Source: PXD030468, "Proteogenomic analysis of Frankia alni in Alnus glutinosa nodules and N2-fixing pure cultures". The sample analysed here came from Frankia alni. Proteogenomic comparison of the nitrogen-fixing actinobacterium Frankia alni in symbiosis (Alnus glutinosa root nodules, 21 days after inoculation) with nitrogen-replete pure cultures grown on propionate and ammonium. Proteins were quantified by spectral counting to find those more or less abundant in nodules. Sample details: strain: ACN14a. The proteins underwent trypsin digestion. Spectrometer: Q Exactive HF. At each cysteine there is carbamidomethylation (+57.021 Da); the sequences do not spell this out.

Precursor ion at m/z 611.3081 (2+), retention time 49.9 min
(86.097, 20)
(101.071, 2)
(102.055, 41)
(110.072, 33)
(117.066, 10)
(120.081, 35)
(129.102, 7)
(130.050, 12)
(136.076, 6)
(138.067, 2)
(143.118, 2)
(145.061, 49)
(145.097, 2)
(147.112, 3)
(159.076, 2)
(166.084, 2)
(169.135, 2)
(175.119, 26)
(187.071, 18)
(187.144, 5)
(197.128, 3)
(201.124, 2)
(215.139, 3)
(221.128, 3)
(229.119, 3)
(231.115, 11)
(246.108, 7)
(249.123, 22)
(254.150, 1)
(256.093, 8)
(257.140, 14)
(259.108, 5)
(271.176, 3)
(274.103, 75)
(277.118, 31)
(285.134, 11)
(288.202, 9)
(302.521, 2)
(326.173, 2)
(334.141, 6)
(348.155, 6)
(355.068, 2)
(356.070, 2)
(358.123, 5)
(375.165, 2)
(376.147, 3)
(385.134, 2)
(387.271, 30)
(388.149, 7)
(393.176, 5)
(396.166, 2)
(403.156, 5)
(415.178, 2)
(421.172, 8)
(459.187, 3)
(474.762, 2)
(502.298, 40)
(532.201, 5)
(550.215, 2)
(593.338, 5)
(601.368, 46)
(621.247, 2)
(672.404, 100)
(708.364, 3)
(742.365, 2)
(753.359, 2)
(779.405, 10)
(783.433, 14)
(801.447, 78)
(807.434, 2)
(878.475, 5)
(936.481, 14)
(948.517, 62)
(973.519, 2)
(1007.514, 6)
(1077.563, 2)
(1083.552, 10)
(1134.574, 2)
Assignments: {"y1 +R": 175.119, "y2 +L": 288.202, "y3 +V": 387.271, "y4 +D": 502.298, "y5 +V": 601.368, "y6 +A": 672.404, "y7 +E": 801.447, "y8 +F": 948.517, "y8^2": 474.762, "y9 +E": 1077.563, "y10 +G": 1134.574, "b2 +SG": 145.061, "b3 +E": 274.103, "b4 +F": 421.172, "b5 +E": 550.215, "b6 +A": 621.247, "y2-NH3": 271.176, "y7-H2O": 783.433, "b3-H2O": 256.093, "b5-H2O": 532.201, "a2": 117.066, "a3": 246.108, "a4": 393.176, "internal GE-CO": 159.076, "internal GE": 187.071, "internal EF-CO": 249.123, "internal EF-H2O": 259.108, "internal EF": 277.118, "internal GEF": 334.141, "internal FEA": 348.155, "immonium L/I": 86.097, "immonium E": 102.055, "immonium F": 120.081}
Likeliest peptide: SGEFEAVDVLR
Reliability: confident
Mods: none
Elemental formula: C53H84N14O19
Monoisotopic mass: 1220.6037 Da
Precursor mass error: -1.7 ppm